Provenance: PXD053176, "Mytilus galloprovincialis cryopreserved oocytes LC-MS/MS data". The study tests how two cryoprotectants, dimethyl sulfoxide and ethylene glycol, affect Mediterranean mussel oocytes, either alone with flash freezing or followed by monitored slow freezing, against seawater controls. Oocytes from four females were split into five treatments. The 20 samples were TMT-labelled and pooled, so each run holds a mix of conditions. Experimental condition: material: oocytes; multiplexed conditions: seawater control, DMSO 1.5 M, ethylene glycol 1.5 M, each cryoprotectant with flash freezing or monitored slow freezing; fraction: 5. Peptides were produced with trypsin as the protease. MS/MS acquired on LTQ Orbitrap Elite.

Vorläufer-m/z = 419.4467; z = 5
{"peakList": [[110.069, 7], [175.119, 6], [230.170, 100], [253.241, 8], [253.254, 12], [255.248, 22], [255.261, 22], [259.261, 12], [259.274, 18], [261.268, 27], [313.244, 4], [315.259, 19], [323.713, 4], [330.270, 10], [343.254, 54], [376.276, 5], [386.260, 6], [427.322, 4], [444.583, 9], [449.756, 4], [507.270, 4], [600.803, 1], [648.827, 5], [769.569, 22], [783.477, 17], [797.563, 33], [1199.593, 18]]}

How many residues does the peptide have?
Residue count: 12.

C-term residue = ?
R = arginine.

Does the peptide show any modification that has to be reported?
Yes, the peptide has a TMT 6/10/11-plex tag on the N-terminus, a TMT 6/10/11-plex tag on K3 and a TMT 6/10/11-plex tag on K10.

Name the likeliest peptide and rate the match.
[TMT6plex]-IPK[TMT6plex]PGEDDHK[TMT6plex]NR (0.99)

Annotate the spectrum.
110.07 [immonium H], 175.12 [y1+], 230.17 [intact tag], 315.26 [a1+], 323.71 [y3++], 343.25 [b1+], 449.76 [y5++], 507.27 [y6++], 648.83 [y9++], 769.57 [a3+], 783.48 [y4+], 797.56 [b3+], 1199.59 [y8+]

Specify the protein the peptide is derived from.
Reticulocalbin-3 (MGAL_10B092212B, A0A8B6GTW9), residues 47 to 58.